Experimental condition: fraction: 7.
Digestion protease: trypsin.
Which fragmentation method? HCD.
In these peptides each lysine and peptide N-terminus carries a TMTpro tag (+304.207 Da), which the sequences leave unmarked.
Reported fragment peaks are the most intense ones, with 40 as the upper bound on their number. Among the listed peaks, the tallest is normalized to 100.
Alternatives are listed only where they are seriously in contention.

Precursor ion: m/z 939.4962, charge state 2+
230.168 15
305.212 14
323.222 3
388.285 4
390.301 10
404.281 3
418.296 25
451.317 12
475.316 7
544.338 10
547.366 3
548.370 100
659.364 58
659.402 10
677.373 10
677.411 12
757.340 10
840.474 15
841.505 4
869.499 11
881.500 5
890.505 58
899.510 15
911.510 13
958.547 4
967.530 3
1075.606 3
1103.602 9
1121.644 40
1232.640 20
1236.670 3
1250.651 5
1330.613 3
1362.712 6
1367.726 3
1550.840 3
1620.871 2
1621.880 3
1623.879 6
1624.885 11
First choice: IGS[Phospho]DPLAYEPK, probability 99%
Mods: phosphorylation on S3 | Molecular formula: C70[13C]14H135N14[15N]4O27P | Calculated monoisotopic mass: 1876.9833 Da | Mass error: -2.9 ppm | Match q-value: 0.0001 | Order not shown by the fragments: P5-L6
Fragment assignments:
m/z 305.212: intact tag
m/z 390.301: a(1)
m/z 418.296: b(1)
m/z 451.317: y(1)
m/z 475.316: b(2)
m/z 544.338: b(3)-H3PO4
m/z 548.370: y(2)
m/z 659.364: b(4)-H3PO4
m/z 659.402: y(3)-H2O
m/z 677.411: y(3)
m/z 757.340: b(4)
m/z 840.474: y(4)
m/z 869.499: b(6)-H3PO4
m/z 890.505: prec-H3PO4²⁺
m/z 911.510: y(5)
m/z 1103.602: b(8)-H3PO4
m/z 1121.644: y(7)
m/z 1232.640: b(9)-H3PO4
m/z 1236.670: y(8)
m/z 1330.613: b(9)
m/z 1362.712: y(10)-H3PO4